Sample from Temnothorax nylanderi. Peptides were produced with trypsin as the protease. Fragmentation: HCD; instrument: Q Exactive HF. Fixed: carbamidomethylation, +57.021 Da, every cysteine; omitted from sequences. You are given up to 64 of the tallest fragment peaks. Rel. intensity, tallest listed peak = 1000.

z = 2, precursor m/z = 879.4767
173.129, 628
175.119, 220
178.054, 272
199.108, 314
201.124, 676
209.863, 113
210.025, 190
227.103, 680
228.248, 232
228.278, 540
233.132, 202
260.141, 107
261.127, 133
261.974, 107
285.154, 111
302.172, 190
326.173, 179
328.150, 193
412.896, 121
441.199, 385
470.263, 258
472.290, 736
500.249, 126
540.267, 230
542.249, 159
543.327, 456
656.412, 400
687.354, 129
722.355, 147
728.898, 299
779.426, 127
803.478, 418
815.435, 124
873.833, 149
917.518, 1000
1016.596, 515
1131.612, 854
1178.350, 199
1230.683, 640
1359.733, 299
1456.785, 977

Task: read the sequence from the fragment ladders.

The precursor appears at m/z 879.4767 with charge 2+; its neutral mass is 1756.939 Da.

The y series goes from the C-terminus, and its starting value is water plus a proton (19.018):
y1 175.119: +156.101 = R
y? 472.290: +297.171 = a stretch that the mass alone does not identify
y? 543.327: +71.037 = A
y? 656.412: +113.085 = L/I
y? 803.478: +147.066 = F
y? 917.518: +114.040 = N
y? 1016.596: +99.078 = V
y? 1131.612: +115.016 = D
y? 1230.683: +99.071 = V
y? 1359.733: +129.050 = E
y? 1456.785: +97.052 = P
Final y -> MH+: 301.16 = a stretch that the mass alone does not identify

b fragments, read from the N-terminus, starting with one proton (1.007):
b2 201.124: +200.117 = perhaps L/I + S, or T + V (order unknown)
b3 302.172: +101.048 = T

What the steps support is [200.117 Da]TPEVDVNFLA[297.171 Da]R; they leave the rest open. Leu and Ile weigh the same, so both are written L.

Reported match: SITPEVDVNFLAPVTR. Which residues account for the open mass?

SI accounts for the 200.117 gap (calc. 200.116).
PVT accounts for the 297.171 gap (calc. 297.169).
Whole peptide: calculated 1756.936 Da, measured 1756.939.

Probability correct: 0.99
Peak labels: 175.119 y1; 472.290 y4; 543.327 y5; 656.412 y6; 803.478 y7; 917.518 y8; 1016.596 y9; 1131.612 y10; 1230.683 y11; 1359.733 y12; 1456.785 y13; 728.898 y13²⁺; 779.426 y14²⁺; 201.124 b2; 302.172 b3; 173.129 a2; 199.108 int TP; 227.103 int PE; 326.173 int PEV; 328.150 int TPE; 441.199 int PEVD; 540.267 int PEVDV